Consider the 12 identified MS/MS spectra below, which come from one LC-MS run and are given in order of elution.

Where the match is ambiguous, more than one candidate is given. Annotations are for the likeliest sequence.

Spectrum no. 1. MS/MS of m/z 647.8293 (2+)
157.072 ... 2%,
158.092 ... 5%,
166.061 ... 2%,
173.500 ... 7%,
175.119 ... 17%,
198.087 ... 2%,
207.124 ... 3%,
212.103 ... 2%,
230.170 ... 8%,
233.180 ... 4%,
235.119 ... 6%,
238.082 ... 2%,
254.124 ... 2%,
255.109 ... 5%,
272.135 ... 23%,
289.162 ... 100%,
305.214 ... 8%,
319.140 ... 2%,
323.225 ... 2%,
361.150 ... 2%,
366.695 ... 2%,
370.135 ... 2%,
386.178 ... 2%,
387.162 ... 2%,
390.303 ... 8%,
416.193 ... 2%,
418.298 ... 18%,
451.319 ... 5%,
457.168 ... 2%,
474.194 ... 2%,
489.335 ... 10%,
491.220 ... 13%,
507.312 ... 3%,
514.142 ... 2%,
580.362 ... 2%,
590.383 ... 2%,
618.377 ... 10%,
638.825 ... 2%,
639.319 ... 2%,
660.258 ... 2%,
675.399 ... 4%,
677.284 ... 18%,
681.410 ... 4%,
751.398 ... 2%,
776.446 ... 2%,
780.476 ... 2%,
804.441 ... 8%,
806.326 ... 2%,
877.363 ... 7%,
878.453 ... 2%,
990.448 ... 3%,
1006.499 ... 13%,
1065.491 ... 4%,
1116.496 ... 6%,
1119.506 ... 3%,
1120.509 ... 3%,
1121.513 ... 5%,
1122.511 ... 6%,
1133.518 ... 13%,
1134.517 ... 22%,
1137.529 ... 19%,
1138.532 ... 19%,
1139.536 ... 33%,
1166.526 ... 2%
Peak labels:
m/z 175.119: y1
m/z 289.162: y2
m/z 491.220: y4
m/z 677.284: y6
m/z 806.326: y7
m/z 877.363: y8
m/z 418.298: b1
m/z 489.335: b2
m/z 618.377: b3
m/z 675.399: b4
m/z 804.441: b5
m/z 1006.499: b7
m/z 158.092: y1-17
m/z 272.135: y2-17
m/z 386.178: y3-18
m/z 387.162: y3-17
m/z 474.194: y4-17
m/z 660.258: y6-17
m/z 390.303: a1
m/z 590.383: a3
m/z 776.446: a5
m/z 638.825: precursor-18(2+)
m/z 639.319: precursor-17(2+)
m/z 305.214: cleaved tag
Peptide call: (+304.21)-LAEGESDNR
Confidence: 99%
Elemental formula: C46[13C]7H88N14[15N]2O21

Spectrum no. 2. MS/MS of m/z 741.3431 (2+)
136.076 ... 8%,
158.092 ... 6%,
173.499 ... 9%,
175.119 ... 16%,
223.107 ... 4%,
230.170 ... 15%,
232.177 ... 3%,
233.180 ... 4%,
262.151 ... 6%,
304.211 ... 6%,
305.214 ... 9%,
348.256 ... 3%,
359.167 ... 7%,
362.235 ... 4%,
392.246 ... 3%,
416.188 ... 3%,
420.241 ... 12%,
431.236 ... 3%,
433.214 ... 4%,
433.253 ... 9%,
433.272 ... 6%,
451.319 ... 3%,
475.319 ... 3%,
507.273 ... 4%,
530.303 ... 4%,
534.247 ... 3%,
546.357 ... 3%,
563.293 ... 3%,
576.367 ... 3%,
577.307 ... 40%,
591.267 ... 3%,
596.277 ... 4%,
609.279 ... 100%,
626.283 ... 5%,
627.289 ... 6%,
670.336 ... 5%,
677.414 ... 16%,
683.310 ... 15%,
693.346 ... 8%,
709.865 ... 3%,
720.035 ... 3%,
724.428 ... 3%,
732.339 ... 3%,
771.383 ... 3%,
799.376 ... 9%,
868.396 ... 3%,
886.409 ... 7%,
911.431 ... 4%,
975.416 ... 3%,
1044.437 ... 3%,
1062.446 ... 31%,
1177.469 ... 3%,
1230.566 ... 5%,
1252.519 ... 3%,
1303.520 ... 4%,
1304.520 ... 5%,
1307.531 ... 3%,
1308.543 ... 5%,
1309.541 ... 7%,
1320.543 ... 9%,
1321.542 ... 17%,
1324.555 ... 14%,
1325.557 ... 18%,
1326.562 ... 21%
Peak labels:
m/z 175.119: y1
m/z 262.151: y2
m/z 433.214: y4
m/z 596.277: y5
m/z 683.310: y6
m/z 975.416: y8
m/z 1062.446: y9
m/z 420.241: b1
m/z 507.273: b2
m/z 670.336: b3
m/z 799.376: b4
m/z 886.409: b5
m/z 158.092: y1-17
m/z 359.167: y3-17
m/z 416.188: y4-17
m/z 1044.437: y9-18
m/z 868.396: b5-18
m/z 392.246: a1
m/z 771.383: a4
m/z 732.339: precursor-18(2+)
m/z 136.076: imm Y
m/z 305.214: cleaved tag
Peptide call: (+304.21)-DSYESYGNSR
Confidence: 99%
Elemental formula: C56[13C]7H93N15[15N]2O24

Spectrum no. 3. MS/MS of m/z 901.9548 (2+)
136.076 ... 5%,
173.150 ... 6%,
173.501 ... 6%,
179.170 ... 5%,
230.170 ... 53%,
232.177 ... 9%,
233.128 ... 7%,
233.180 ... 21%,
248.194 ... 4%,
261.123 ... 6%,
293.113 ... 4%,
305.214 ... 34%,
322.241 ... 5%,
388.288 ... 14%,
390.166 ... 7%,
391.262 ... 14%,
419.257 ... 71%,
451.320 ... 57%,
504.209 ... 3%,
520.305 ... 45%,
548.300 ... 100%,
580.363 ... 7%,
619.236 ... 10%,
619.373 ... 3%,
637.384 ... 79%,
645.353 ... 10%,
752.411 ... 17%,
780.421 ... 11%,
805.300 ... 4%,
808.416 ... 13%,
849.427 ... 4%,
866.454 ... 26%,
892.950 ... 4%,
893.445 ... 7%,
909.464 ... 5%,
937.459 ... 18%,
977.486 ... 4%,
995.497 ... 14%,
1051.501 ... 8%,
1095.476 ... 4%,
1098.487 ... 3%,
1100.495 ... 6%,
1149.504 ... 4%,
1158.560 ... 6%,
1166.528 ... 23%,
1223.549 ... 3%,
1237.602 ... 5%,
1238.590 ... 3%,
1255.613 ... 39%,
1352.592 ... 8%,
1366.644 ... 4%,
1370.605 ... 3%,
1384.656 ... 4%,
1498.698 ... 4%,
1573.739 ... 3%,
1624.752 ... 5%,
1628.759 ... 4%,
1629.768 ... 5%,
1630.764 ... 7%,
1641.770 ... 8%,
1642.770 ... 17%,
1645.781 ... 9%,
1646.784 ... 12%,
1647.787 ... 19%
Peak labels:
m/z 451.320: y1
m/z 580.363: y2
m/z 637.384: y3
m/z 752.411: y4
m/z 866.454: y5
m/z 995.497: y6
m/z 1158.560: y7
m/z 1255.613: y8
m/z 1384.656: y9
m/z 419.257: b1
m/z 548.300: b2
m/z 645.353: b3
m/z 808.416: b4
m/z 937.459: b5
m/z 1051.501: b6
m/z 1166.528: b7
m/z 1223.549: b8
m/z 1352.592: b9
m/z 619.373: y3-18
m/z 849.427: y5-17
m/z 977.486: y6-18
m/z 1237.602: y8-18
m/z 1238.590: y8-17
m/z 1366.644: y9-18
m/z 1149.504: b7-17
m/z 391.262: a1
m/z 520.305: a2
m/z 780.421: a4
m/z 909.464: a5
m/z 892.950: precursor-18(2+)
m/z 893.445: precursor-17(2+)
m/z 233.128: PY-28 internal
m/z 261.123: PY internal
m/z 293.113: YE internal
m/z 390.166: EPY internal
m/z 504.209: PYEN internal
m/z 619.236: PYEND internal
m/z 136.076: imm Y
m/z 305.214: cleaved tag
Peptide call: (+304.21)-NEPYENDGEK(+304.21)
Confidence: 99%
Elemental formula: C65[13C]14H121N15[15N]4O28

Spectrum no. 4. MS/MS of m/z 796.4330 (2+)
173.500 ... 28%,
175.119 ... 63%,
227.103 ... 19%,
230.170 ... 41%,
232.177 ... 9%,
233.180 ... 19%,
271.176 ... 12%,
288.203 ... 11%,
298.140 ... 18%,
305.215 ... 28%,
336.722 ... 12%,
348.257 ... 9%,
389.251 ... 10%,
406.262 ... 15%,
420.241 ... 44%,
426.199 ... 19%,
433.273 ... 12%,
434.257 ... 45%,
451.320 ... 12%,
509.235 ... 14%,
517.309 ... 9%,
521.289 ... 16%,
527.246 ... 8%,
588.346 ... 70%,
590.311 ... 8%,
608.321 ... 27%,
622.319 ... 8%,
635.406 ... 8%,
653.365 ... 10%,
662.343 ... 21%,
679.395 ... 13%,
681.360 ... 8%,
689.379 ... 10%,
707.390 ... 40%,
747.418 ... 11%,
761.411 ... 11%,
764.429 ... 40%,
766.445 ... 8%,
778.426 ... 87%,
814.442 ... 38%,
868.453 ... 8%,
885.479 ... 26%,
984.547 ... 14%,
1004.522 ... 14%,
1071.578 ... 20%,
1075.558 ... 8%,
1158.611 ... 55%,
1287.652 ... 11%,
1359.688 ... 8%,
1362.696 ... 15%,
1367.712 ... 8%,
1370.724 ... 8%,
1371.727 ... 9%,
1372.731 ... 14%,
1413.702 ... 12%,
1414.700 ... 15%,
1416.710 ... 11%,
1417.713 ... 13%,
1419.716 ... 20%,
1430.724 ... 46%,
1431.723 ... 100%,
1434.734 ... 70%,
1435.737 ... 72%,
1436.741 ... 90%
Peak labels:
m/z 175.119: y1
m/z 288.203: y2
m/z 389.251: y3
m/z 517.309: y4
m/z 588.346: y5
m/z 814.442: y7
m/z 885.479: y8
m/z 984.547: y9
m/z 1071.578: y10
m/z 1158.611: y11
m/z 434.257: b1
m/z 521.289: b2
m/z 608.321: b3
m/z 707.390: b4
m/z 778.426: b5
m/z 1004.522: b7
m/z 1075.558: b8
m/z 271.176: y2-17
m/z 868.453: y8-17
m/z 590.311: b3-18
m/z 689.379: b4-18
m/z 406.262: a1
m/z 679.395: a4
m/z 298.140: APE internal
m/z 426.199: PEAQ internal
m/z 527.246: PEAQT internal
m/z 305.215: cleaved tag
Peptide call: (+304.21)-ESSVAPEAQTIR
Confidence: 99%
Elemental formula: C61[13C]7H115N17[15N]2O24

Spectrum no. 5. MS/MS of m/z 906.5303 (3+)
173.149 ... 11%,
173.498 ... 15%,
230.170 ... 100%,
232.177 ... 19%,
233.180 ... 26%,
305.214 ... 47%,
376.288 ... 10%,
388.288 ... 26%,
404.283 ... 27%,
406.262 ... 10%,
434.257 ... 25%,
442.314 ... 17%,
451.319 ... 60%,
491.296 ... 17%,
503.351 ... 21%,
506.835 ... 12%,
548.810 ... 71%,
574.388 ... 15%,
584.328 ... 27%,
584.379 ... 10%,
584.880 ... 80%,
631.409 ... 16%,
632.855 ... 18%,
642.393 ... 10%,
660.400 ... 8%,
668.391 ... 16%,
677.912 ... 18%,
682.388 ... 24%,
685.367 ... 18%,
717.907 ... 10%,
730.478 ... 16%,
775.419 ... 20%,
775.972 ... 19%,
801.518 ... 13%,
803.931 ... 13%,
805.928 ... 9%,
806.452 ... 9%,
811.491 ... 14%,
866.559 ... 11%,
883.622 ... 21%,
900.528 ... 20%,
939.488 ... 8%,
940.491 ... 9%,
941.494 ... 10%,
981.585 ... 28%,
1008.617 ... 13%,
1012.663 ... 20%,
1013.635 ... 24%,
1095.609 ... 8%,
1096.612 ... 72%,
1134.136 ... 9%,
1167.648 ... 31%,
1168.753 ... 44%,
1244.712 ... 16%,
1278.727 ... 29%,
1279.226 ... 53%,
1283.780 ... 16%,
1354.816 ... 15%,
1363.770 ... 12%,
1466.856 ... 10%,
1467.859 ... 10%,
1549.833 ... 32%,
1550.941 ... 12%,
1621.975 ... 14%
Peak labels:
m/z 451.319: y1
m/z 883.622: y2
m/z 442.314: y2(2+)
m/z 1012.663: y3
m/z 506.835: y3(2+)
m/z 1168.753: y5
m/z 584.880: y5(2+)
m/z 1283.780: y6
m/z 642.393: y6(2+)
m/z 1354.816: y7
m/z 677.912: y7(2+)
m/z 1550.941: y9
m/z 775.972: y9(2+)
m/z 1621.975: y10
m/z 811.491: y10(2+)
m/z 434.257: b1
m/z 866.559: b2
m/z 981.585: b3
m/z 491.296: b3(2+)
m/z 1096.612: b4
m/z 548.810: b4(2+)
m/z 1167.648: b5
m/z 584.328: b5(2+)
m/z 632.855: b6(2+)
m/z 1363.770: b7
m/z 682.388: b7(2+)
m/z 717.907: b8(2+)
m/z 1549.833: b9
m/z 775.419: b9(2+)
m/z 803.931: b10(2+)
m/z 1134.136: b13(2+)
m/z 406.262: a1
m/z 900.528: precursor-18(3+)
m/z 305.214: cleaved tag
Peptide call: (+304.21)-EK(+304.21)DDAPVADGVEK(+304.21)K(+304.21)
Confidence: 99%
Elemental formula: C95[13C]28H205N21[15N]8O37

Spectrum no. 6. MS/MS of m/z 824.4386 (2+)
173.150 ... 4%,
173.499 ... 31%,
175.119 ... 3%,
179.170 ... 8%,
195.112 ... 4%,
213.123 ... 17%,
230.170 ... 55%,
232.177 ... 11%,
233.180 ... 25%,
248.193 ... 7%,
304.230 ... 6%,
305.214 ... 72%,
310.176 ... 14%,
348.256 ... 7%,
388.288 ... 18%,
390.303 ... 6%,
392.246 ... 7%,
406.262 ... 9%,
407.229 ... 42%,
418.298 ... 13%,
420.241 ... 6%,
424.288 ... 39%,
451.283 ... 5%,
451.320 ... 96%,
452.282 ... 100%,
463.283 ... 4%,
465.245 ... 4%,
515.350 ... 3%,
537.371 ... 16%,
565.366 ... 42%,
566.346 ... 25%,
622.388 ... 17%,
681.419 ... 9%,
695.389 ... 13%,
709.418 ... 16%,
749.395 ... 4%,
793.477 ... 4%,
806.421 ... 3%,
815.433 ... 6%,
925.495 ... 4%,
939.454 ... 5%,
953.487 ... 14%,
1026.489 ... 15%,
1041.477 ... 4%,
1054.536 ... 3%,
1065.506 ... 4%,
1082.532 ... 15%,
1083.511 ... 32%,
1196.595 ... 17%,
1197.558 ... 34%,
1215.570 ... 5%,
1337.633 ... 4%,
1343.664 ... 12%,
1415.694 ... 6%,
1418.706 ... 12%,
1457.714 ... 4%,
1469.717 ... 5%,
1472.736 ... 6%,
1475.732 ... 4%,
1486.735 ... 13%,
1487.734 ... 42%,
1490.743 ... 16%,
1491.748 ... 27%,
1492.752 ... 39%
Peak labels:
m/z 451.320: y1
m/z 566.346: y2
m/z 695.389: y3
m/z 939.454: y5
m/z 1026.489: y6
m/z 1083.511: y7
m/z 1196.595: y8
m/z 452.282: b1
m/z 565.366: b2
m/z 622.388: b3
m/z 709.418: b4
m/z 953.487: b6
m/z 1082.532: b7
m/z 1197.558: b8
m/z 806.421: y4-18
m/z 1065.506: y7-18
m/z 424.288: a1
m/z 537.371: a2
m/z 925.495: a6
m/z 1054.536: a7
m/z 815.433: precursor-18(2+)
m/z 305.214: cleaved tag
Peptide call: (+304.21)-FLGSDEEDK(+304.21)
Confidence: 99%
Elemental formula: C60[13C]14H116N12[15N]4O25

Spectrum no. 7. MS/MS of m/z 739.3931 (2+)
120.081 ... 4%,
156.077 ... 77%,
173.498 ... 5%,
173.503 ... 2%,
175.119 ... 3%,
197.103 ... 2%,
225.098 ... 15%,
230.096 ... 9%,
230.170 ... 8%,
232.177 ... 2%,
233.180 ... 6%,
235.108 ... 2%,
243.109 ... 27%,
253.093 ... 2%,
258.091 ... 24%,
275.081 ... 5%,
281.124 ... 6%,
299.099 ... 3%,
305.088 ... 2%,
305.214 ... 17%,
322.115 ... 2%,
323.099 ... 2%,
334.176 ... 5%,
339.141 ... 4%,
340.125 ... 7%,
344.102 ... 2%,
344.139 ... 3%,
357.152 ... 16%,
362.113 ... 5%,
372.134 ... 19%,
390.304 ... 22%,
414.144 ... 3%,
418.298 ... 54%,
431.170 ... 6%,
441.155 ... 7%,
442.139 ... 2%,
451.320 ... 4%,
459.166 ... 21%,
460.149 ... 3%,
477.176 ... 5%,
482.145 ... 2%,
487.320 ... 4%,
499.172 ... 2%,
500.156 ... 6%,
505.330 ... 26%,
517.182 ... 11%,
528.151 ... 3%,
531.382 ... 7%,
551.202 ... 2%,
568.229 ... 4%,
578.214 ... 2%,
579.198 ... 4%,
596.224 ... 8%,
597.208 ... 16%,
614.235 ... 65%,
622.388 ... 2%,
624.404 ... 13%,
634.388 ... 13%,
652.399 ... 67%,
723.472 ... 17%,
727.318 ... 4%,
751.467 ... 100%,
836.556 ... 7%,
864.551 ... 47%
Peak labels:
m/z 156.077: y1
m/z 243.109: y2
m/z 357.152: y3
m/z 517.182: y4
m/z 614.235: y5
m/z 727.318: y6
m/z 418.298: b1
m/z 505.330: b2
m/z 652.399: b3
m/z 751.467: b4
m/z 864.551: b5
m/z 225.098: y2-18
m/z 339.141: y3-18
m/z 340.125: y3-17
m/z 499.172: y4-18
m/z 500.156: y4-17
m/z 596.224: y5-18
m/z 597.208: y5-17
m/z 487.320: b2-18
m/z 634.388: b3-18
m/z 390.304: a1
m/z 624.404: a3
m/z 723.472: a4
m/z 836.556: a5
m/z 230.096: PC(+57.02)-28 internal
m/z 235.108: SF internal
m/z 258.091: PC(+57.02) internal
m/z 275.081: C(+57.02)N internal
m/z 334.176: SFV internal
m/z 344.102: C(+57.02)NS-18 internal
m/z 362.113: C(+57.02)NS internal
m/z 372.134: PC(+57.02)N internal
m/z 459.166: PC(+57.02)NS internal
m/z 120.081: imm F
m/z 305.214: cleaved tag
Peptide call: (+304.21)-ISFVIPC(+57.02)NSH
Confidence: 99%
Elemental formula: C60[13C]7H105N15[15N]2O18S

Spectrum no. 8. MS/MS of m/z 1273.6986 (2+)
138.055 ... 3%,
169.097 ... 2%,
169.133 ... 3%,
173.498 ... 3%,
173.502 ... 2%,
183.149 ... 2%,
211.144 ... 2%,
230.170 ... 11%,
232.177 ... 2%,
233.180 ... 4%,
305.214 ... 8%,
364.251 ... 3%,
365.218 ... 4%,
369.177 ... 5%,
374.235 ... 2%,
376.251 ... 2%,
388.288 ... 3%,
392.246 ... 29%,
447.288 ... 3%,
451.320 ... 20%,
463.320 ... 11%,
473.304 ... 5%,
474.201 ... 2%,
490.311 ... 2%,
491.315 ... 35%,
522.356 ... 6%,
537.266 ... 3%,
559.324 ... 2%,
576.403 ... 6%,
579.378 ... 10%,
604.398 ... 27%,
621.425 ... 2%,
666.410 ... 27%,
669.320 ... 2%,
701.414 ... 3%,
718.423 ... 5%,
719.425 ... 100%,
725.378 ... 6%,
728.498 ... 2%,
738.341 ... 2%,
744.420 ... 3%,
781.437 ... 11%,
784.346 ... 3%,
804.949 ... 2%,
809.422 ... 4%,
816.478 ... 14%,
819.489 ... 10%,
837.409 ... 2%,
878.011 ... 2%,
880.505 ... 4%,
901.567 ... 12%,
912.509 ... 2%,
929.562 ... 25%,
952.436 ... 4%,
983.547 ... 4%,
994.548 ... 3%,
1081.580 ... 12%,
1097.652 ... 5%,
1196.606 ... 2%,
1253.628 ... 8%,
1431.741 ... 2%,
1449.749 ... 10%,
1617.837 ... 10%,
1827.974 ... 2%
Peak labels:
m/z 451.320: y1
m/z 522.356: y2
m/z 579.378: y3
m/z 666.410: y4
m/z 781.437: y5
m/z 880.505: y6
m/z 994.548: y7
m/z 1081.580: y8
m/z 1196.606: y9
m/z 1253.628: y10
m/z 1449.749: y12
m/z 725.378: y12(2+)
m/z 1617.837: y14
m/z 809.422: y14(2+)
m/z 1827.974: y16
m/z 392.246: b1
m/z 491.315: b2
m/z 604.398: b3
m/z 719.425: b4
m/z 816.478: b5
m/z 929.562: b6
m/z 1097.652: b8
m/z 1431.741: y12-18
m/z 473.304: b2-18
m/z 701.414: b4-18
m/z 364.251: a1
m/z 463.320: a2
m/z 576.403: a3
m/z 901.567: a6
m/z 169.097: PA internal
m/z 183.149: PI-28 internal
m/z 211.144: PI internal
m/z 365.218: PAPV internal
m/z 369.177: PVGD internal
m/z 537.266: PAPVGD internal
m/z 305.214: cleaved tag
Peptide call: (+304.21)-SVIDPIPAPVGDSNVDSGAK(+304.21)
Confidence: 99%
Elemental formula: C99[13C]14H186N24[15N]4O37

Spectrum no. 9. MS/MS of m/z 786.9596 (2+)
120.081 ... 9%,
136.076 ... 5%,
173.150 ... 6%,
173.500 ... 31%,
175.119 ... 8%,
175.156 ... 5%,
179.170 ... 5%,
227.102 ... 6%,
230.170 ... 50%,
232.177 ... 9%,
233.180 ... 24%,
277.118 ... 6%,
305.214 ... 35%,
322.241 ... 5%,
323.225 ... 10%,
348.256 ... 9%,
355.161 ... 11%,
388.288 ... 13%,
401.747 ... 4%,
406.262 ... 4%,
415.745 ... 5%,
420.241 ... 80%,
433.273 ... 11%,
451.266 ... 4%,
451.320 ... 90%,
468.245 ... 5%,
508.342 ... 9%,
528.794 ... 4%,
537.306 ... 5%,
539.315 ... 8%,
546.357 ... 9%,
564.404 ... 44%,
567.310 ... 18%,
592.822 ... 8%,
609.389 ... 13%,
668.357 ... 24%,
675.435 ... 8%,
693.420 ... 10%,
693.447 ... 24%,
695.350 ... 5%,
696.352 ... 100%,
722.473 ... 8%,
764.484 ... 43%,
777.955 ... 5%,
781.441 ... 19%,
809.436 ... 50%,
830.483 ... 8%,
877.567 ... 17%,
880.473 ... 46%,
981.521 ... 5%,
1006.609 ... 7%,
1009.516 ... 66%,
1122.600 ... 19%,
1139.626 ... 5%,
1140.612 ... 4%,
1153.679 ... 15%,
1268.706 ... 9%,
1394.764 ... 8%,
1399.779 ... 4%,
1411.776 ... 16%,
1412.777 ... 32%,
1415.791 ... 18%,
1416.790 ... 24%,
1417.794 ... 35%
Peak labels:
m/z 451.320: y1
m/z 564.404: y2
m/z 693.447: y3
m/z 764.484: y4
m/z 877.567: y5
m/z 1006.609: y6
m/z 1153.679: y7
m/z 420.241: b1
m/z 567.310: b2
m/z 696.352: b3
m/z 809.436: b4
m/z 880.473: b5
m/z 1009.516: b6
m/z 1122.600: b7
m/z 675.435: y3-18
m/z 539.315: a2
m/z 668.357: a3
m/z 781.441: a4
m/z 981.521: a6
m/z 777.955: precursor-18(2+)
m/z 277.118: FE internal
m/z 120.081: imm F
m/z 305.214: cleaved tag
Peptide call: (+304.21)-DFEIAELK(+304.21)
Confidence: 99%
Elemental formula: C60[13C]14H119N11[15N]4O21

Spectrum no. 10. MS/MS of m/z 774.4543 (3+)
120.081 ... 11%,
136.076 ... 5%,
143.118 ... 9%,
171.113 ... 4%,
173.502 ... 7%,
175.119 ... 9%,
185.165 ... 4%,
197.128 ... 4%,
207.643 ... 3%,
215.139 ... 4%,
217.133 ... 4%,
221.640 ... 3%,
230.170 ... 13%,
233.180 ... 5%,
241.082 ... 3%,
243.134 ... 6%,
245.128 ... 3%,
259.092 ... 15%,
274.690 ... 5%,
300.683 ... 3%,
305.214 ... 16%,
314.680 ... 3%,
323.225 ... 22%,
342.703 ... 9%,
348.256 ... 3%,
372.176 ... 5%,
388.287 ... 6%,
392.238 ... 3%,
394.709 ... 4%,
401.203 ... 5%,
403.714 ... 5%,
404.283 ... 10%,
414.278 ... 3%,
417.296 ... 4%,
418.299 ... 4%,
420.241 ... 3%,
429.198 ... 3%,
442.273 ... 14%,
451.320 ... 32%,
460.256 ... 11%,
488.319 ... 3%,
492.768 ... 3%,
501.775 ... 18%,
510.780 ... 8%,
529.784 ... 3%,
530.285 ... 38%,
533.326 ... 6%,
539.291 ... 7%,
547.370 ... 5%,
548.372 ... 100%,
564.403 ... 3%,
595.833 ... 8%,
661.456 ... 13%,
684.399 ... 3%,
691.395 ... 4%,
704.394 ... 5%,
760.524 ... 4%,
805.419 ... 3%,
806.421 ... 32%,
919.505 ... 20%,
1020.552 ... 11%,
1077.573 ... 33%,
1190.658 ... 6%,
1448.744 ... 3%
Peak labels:
m/z 451.320: y1
m/z 548.372: y2
m/z 274.690: y2(2+)
m/z 661.456: y3
m/z 760.524: y4
m/z 404.283: b1
m/z 533.326: b2
m/z 691.395: b4
m/z 806.421: b5
m/z 919.505: b6
m/z 1020.552: b7
m/z 1077.573: b8
m/z 1190.658: b9
m/z 1448.744: b11
m/z 143.118: GI-28 internal
m/z 171.113: GI internal
m/z 197.128: IT-18 internal
m/z 215.139: IT internal
m/z 241.082: EE-18 internal
m/z 243.134: IE internal
m/z 259.092: EE internal
m/z 372.176: IEE internal
m/z 401.203: TGIE internal
m/z 429.198: GIEE internal
m/z 305.214: cleaved tag
Peptide call: (+304.21)-VEGTDITGIEEIVIPK(+304.21)
Confidence: 99%
Elemental formula: C92[13C]14H179N19[15N]4O33

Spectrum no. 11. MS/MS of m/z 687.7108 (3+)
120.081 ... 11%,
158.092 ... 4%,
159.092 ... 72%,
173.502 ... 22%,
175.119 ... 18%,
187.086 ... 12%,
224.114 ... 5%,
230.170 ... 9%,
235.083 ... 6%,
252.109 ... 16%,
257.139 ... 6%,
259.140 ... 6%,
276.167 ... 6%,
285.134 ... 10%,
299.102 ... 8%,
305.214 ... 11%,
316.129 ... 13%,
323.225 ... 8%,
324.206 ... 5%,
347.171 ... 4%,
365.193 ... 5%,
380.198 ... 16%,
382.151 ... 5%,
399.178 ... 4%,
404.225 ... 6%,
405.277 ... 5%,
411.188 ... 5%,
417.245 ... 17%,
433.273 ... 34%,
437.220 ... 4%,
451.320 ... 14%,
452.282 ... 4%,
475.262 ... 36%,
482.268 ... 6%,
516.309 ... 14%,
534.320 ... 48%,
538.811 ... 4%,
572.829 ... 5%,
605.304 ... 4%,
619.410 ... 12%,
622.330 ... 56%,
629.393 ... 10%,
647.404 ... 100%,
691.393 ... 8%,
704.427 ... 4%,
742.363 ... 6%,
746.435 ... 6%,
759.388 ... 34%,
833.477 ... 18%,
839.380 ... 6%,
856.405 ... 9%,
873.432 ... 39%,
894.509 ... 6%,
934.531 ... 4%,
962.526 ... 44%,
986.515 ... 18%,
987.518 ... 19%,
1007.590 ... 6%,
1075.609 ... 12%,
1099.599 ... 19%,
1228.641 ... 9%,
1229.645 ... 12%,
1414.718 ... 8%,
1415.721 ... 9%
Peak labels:
m/z 175.119: y1
m/z 276.167: y2
m/z 404.225: y3
m/z 475.262: y4
m/z 622.330: y5
m/z 759.388: y6
m/z 380.198: y6(2+)
m/z 873.432: y7
m/z 437.220: y7(2+)
m/z 986.515: y8
m/z 1099.599: y9
m/z 1228.641: y10
m/z 1414.718: y11
m/z 433.273: b1
m/z 534.320: b2
m/z 647.404: b3
m/z 833.477: b4
m/z 962.526: b5
m/z 1075.609: b6
m/z 158.092: y1-17
m/z 259.140: y2-17
m/z 605.304: y5-17
m/z 742.363: y6-17
m/z 856.405: y7-17
m/z 516.309: b2-18
m/z 629.393: b3-18
m/z 405.277: a1
m/z 619.410: a3
m/z 934.531: a5
m/z 224.114: NH-28 internal
m/z 252.109: NH internal
m/z 257.139: HF-28 internal
m/z 285.134: HF internal
m/z 316.129: WE internal
m/z 347.171: FAQ internal
m/z 365.193: LNH internal
m/z 399.178: NHF internal
m/z 120.081: imm F
m/z 159.092: imm W
m/z 305.214: cleaved tag
m/z 987.518: y8+i
m/z 1229.645: y10+i
m/z 1415.721: y11+i
Peptide call: (+304.21)-QTLWELLNHFAQTR
Confidence: 99%
Elemental formula: C88[13C]7H146N24[15N]2O25

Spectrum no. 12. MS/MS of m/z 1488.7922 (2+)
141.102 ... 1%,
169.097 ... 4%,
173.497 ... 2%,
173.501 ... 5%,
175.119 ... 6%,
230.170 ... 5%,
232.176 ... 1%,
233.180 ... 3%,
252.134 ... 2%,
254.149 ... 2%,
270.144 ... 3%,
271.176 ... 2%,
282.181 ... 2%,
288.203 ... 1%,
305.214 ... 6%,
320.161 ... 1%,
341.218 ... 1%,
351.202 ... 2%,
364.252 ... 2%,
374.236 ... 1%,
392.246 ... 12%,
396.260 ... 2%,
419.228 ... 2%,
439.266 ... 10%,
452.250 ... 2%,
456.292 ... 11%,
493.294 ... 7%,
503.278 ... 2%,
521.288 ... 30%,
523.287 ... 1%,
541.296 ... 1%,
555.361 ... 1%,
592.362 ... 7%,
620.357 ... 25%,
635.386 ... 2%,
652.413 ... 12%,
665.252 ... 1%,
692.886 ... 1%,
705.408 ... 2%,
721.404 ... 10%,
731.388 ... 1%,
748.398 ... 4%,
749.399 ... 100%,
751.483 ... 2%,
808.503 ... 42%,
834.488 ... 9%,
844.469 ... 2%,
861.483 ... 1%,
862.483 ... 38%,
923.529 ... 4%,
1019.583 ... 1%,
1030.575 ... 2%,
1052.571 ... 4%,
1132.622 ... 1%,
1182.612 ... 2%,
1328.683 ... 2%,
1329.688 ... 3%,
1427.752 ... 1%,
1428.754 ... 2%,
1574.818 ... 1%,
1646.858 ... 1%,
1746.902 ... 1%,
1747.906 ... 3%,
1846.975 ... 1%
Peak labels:
m/z 175.119: y1
m/z 288.203: y2
m/z 456.292: y4
m/z 555.361: y5
m/z 652.413: y6
m/z 751.483: y7
m/z 808.503: y8
m/z 923.529: y9
m/z 1052.571: y10
m/z 1328.683: y12
m/z 1427.752: y13
m/z 1574.818: y14
m/z 1746.902: y16
m/z 392.246: b1
m/z 521.288: b2
m/z 620.357: b3
m/z 749.399: b4
m/z 862.483: b5
m/z 1030.575: b7
m/z 271.176: y2-17
m/z 439.266: y4-17
m/z 635.386: y6-17
m/z 503.278: b2-18
m/z 731.388: b4-18
m/z 844.469: b5-18
m/z 364.252: a1
m/z 493.294: a2
m/z 592.362: a3
m/z 721.404: a4
m/z 834.488: a5
m/z 141.102: PA-28 internal
m/z 169.097: PA internal
m/z 252.134: PAT-18 internal
m/z 254.149: GVP internal
m/z 270.144: PAT internal
m/z 282.181: IPA internal
m/z 320.161: TAF internal
m/z 419.228: VTAF internal
m/z 541.296: PATVTA internal
m/z 305.214: cleaved tag
m/z 1329.688: y12+i
m/z 1428.754: y13+i
m/z 1747.906: y16+i
Peptide call: (+304.21)-SEVEIPATVTAFVFEEDGVPVPALR
Confidence: 99%
Elemental formula: C130[13C]7H215N29[15N]2O42

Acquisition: The sample is from Rattus norvegicus. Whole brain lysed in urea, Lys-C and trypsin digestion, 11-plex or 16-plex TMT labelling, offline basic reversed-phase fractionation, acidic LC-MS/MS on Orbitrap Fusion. The protease used was trypsin. MS/MS on Orbitrap Fusion, fragmentation by HCD.